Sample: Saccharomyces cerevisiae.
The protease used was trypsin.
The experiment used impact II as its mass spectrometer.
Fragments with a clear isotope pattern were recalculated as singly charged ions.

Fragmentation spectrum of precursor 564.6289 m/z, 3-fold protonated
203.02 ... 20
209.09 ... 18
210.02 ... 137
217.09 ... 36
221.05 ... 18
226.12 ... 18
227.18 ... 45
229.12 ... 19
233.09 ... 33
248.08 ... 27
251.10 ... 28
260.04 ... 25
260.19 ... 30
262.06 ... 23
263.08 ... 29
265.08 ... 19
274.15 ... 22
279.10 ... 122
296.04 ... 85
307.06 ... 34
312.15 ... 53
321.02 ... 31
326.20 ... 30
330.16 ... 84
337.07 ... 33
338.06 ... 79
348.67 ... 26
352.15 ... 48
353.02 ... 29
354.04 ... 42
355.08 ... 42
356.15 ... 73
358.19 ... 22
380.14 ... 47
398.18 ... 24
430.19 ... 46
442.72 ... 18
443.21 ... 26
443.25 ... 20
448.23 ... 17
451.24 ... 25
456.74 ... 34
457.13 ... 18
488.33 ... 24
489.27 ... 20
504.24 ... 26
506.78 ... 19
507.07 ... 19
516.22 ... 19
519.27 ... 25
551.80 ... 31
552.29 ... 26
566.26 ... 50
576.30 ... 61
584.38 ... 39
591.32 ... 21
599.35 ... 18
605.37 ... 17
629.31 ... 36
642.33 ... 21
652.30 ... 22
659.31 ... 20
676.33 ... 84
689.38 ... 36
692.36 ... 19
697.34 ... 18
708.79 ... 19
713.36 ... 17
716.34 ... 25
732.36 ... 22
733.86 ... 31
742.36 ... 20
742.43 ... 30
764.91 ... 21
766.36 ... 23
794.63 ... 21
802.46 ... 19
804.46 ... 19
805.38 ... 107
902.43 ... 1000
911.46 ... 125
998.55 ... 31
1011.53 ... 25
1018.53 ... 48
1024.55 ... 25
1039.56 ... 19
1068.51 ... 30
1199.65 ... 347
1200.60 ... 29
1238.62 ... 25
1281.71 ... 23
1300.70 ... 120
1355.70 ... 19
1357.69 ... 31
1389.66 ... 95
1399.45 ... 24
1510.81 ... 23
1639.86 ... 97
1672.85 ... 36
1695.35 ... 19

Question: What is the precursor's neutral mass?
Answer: Result 1690.865 Da; calc: (m/z − 1.00728) × 3.

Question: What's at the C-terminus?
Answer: K (lysine).

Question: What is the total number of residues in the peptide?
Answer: It has 15 residues.

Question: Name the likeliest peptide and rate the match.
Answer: YDITPSTATHTIMLK
Certainty: very high

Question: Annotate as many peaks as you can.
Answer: 251.10 [a2]; 260.19 [y2]; 279.10 [b2]; 551.80 [y10²⁺]; 591.32 [y11-H2O²⁺]; 605.37 [y5]; 659.31 [b6-H2O]; 742.43 [y6]; 764.91 [y14²⁺]; 1199.65 [y11]; 1300.70 [y12]

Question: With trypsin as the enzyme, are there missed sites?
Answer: Zero missed sites.

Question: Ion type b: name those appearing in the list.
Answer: b2.

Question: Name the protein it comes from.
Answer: Mitochondrial COX1 translation regulator PET309 (PET309, P32522), residues 410 to 424.

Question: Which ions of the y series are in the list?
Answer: y2, y5, y6, y10, y11, y12 and y14.